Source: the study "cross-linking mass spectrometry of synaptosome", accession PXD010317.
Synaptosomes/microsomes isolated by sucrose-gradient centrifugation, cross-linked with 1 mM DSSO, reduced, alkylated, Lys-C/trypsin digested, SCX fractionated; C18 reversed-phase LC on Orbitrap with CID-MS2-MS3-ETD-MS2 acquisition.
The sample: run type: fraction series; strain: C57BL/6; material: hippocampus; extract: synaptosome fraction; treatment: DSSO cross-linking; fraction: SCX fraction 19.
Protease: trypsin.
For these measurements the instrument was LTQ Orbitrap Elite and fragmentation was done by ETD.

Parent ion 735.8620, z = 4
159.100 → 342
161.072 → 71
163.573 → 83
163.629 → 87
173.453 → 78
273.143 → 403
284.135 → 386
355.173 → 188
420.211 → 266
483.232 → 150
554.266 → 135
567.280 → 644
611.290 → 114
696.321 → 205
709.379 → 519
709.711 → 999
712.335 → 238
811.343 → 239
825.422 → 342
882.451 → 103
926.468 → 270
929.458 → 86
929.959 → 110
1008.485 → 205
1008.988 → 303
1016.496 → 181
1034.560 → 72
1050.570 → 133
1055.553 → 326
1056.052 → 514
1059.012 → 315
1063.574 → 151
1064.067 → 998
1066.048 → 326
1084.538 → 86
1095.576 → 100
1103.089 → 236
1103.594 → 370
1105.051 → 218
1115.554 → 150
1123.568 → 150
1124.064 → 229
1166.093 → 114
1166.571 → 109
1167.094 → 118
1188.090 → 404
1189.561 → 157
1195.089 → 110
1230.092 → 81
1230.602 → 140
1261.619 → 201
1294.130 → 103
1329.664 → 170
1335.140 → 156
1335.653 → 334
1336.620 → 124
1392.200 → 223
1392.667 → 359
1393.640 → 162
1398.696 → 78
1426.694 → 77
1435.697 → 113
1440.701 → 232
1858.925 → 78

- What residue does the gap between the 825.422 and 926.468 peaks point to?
  The gap is 101.046, which matches threonine (T), residue mass 101.048.

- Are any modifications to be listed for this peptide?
  Modifications to report: none.

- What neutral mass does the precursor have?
  2939.419 Da, obtained as 4 × (m/z − 1.00728).

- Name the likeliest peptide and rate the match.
  EHAQAGTLTASQQAIYLSSRDEFFNR
How sure: confident, 99%

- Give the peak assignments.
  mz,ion
567.280,z4
1188.090,c22 2+
273.143,z2
284.135,c2
159.100,z1
825.422,c8
1335.653,c24 2+ 13C
1066.048,c20 2+
1059.012,z18 2+
1008.988,z17 2+ 13C
926.468,c9
420.211,z3
811.343,z6
712.335,c7
1124.064,c21 2+ 13C
696.321,z5
1008.485,z17 2+
1261.619,c23 2+
355.173,c3
1329.664,z24 2+
1335.140,c24 2+
483.232,c4
1123.568,c21 2+
1115.554,z19 2+
554.266,c5
611.290,c6
929.959,z15 2+ 13C
1294.130,z23 2+
1084.538,c11
929.458,z15 2+

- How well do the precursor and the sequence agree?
  Expected m/z 735.8613; deviation +0.9 ppm.